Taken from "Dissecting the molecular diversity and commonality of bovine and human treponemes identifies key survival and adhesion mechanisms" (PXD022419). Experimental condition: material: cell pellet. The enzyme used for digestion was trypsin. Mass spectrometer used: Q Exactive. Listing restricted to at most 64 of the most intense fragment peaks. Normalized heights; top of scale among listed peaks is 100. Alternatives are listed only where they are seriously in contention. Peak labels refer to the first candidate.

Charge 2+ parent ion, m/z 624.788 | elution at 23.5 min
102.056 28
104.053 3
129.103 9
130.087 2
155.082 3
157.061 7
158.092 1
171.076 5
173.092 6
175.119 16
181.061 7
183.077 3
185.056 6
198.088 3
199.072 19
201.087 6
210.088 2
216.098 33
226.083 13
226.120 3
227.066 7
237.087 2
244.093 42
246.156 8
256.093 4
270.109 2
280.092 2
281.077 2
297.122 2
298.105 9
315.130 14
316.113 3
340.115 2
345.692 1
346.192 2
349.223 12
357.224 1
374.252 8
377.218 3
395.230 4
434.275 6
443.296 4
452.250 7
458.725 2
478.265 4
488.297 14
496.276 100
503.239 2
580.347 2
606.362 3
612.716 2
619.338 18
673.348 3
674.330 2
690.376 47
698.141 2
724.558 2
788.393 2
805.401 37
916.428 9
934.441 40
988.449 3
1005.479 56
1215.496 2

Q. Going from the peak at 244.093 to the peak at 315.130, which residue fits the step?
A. Subtraction gives 71.037, which matches the residue mass of alanine (A) (71.037).

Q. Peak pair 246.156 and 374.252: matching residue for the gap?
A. Measured gap 128.096 versus residue mass 128.095: a match to lysine (K).

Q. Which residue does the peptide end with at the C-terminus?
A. Arginine, i.e. R.

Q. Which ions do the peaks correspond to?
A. 1005.479: y9, 690.376: y6, 244.093: b2, 934.441: y8, 805.401: y7, 216.098: a2, 102.056: immonium E, 619.338: y5, 175.119: y1, 315.130: b3, 488.297: y4, 226.083: b2-18, 298.105: b3-17, 916.428: y8-18, 246.156: y2, 374.252: y3, 227.066: b2-17, 173.092: internal EA-28, 201.087: internal EA, 316.113: internal AED, 988.449: y9-17, 183.077: internal EA-18, 104.053: immonium M, 673.348: y6-17, 297.122: b3-18, 503.239: y9(2+), 158.092: y1-17, 357.224: y3-17, 345.692: y6(2+)

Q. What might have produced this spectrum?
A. NEAEDAMNKAR, 0.99

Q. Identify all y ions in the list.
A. y1, y2, y3, y4, y5, y6, y7, y8 and y9.

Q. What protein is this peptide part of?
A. Treponemal membrane protein B (tmpB, P29720, Treponema phagedenis), residues 77 to 87 (not unique: other genes encoding it, 1).